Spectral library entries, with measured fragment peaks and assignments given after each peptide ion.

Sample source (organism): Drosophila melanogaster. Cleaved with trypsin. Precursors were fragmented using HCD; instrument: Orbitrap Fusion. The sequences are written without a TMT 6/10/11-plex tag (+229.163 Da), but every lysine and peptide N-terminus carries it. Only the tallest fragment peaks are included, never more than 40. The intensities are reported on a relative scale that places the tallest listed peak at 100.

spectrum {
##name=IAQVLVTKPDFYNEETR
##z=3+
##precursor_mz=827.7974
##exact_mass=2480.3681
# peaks
158.092 / 5 = y1-17
175.119 / 19 = y1
176.160 / 6
188.160 / 7
200.103 / 9 = int. AQ
230.170 / 100 = intact tag
259.140 / 5 = y2-17
276.166 / 34 = y2
299.171 / 8 = int. AQV
315.259 / 26 = a1
343.254 / 33 = b1
376.275 / 5
405.209 / 10 = y3
414.291 / 24 = b2
514.354 / 7 = a3
542.349 / 44 = b3
613.423 / 7 = a4
641.418 / 37 = b4
642.445 / 5
642.945 / 7
656.441 / 17 = b8^2+
754.502 / 28 = b5
762.481 / 17 = b10^2+
762.983 / 19 = b10^2+ isotope
814.909 / 6 = y11^2+
815.410 / 8 = y11^2+ isotope
853.571 / 17 = b6
864.944 / 7
921.487 / 8
954.618 / 7 = b7
958.426 / 48 = y7
971.020 / 5
1035.050 / 5
1039.590 / 5
1070.568 / 12
1104.113 / 6
1162.628 / 13
1163.128 / 28
1170.505 / 37 = y9
1629.813 / 8
}
Assignment confidence: confident

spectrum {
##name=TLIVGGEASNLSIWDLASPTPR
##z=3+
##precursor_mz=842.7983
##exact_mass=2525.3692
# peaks
159.092 / 20 = W immonium
229.118 / 17 = int. DL
230.170 / 63 = intact tag
244.092 / 29 = int. GGE
255.145 / 30 = y2-17
302.113 / 15 = int. WD
376.275 / 68
385.752 / 17
444.301 / 40 = b2
450.273 / 14
470.271 / 39 = y4
475.343 / 19
491.301 / 15
557.303 / 86 = y5
557.385 / 95 = b3
562.339 / 46
601.245 / 35
628.340 / 42 = y6
642.871 / 20
656.454 / 98 = b4
671.391 / 15
701.512 / 15
713.475 / 40 = b5
741.424 / 74 = y7
770.496 / 63 = b6
830.554 / 17
855.455 / 34
856.453 / 55 = y8
871.546 / 15 = a7
899.539 / 83 = b7
961.512 / 16
970.576 / 47 = b8
1039.602 / 15 = b9-18
1042.530 / 100 = y9
1057.607 / 29 = b9
1155.615 / 24 = y10
1157.632 / 25
1171.650 / 30 = b10
1242.645 / 50 = y11
1353.754 / 19 = b12-18
}
Assignment confidence: confident

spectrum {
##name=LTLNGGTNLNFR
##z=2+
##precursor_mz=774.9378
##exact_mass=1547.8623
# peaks
175.119 / 17 = y1
176.160 / 8
230.170 / 100 = intact tag
315.259 / 15 = a1
330.234 / 13
343.254 / 22 = b1
358.228 / 40
376.275 / 45
444.302 / 17 = b2
457.297 / 20
489.359 / 9
505.318 / 13
514.318 / 12
537.287 / 8
557.385 / 8 = b3
576.392 / 18
621.308 / 12
671.429 / 8 = b4
689.476 / 8
698.404 / 7
705.434 / 8
749.366 / 9
750.370 / 10
861.467 / 12
878.408 / 10
879.412 / 11
912.522 / 9
974.551 / 10
992.491 / 12 = y9
1000.562 / 12 = b8
1036.630 / 8
1061.583 / 11
1093.645 / 14
1105.575 / 10 = y10
1192.716 / 8
1206.622 / 19 = y11
1390.742 / 14
1391.741 / 19
1391.812 / 10
1393.746 / 14
}
Assignment confidence: confident

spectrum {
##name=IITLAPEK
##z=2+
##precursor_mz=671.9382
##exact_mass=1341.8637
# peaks
176.160 / 4
186.153 / 3
188.160 / 5
215.139 / 3 = int. IT
230.170 / 100 = intact tag
310.212 / 4
315.259 / 36 = a1
342.269 / 3
343.254 / 59 = b1
376.275 / 40 = y1
428.343 / 7 = a2
445.241 / 3
456.338 / 33 = b2
463.307 / 17
487.307 / 4 = y2-18
505.318 / 5 = y2
513.359 / 5
515.302 / 4
529.391 / 4 = a3
539.375 / 9 = b3-18
557.385 / 42 = b3
576.391 / 11
602.371 / 100 = y3
626.444 / 3
642.474 / 7
652.459 / 11 = b4-18
689.475 / 5
702.397 / 4
713.512 / 3 = a5
741.507 / 37 = b5
786.492 / 14 = y5
847.454 / 3
887.539 / 24 = y6
903.473 / 4
904.476 / 6
1000.623 / 20 = y7
1113.707 / 4
1184.744 / 5
1185.744 / 12
1187.750 / 11
}
Assignment confidence: confident